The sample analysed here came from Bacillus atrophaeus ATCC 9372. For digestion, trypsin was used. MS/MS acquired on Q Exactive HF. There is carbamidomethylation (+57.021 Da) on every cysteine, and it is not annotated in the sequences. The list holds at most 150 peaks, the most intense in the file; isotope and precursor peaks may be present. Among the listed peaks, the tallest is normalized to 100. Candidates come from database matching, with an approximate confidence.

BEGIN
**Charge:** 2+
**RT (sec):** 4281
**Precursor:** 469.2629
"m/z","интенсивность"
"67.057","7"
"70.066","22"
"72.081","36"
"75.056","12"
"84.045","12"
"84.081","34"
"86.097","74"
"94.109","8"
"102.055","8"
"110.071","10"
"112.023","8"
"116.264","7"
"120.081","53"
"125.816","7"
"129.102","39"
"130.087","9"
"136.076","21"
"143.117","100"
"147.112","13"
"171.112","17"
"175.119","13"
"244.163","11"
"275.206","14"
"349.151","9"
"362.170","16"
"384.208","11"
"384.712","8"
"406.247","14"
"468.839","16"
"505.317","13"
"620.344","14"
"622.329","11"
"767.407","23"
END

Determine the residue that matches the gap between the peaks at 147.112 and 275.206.
Gap 128.094: lysine (K), residue mass 128.095.

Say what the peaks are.
147.11 -> y1 +K; 275.21 -> y2 +K; 406.25 -> y3 +M; 505.32 -> y4 +V; 620.34 -> y5 +D; 767.41 -> y6 +F; 384.21 -> y6^2; 171.11 -> b2 +GI; 129.10 -> y1-H2O; 130.09 -> y1-NH3; 143.12 -> a2; 362.17 -> int FDV; 72.08 -> imm. V; 84.08 -> imm. K-NH3; 86.10 -> imm. L/I; 120.08 -> imm. F; 384.71 -> y6^2+i

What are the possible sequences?
GIFDVMKK
Confidence: 0.99

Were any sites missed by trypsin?
1, namely after K7.

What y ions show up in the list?
y1, y2, y3, y4, y5 and y6.

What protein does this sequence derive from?
adenine deaminase (BATR1942_00810, A0ABM5LTD1), residues 564 to 571.

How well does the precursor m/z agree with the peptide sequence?
Theoretical m/z 469.2624; mass error +1.0 ppm.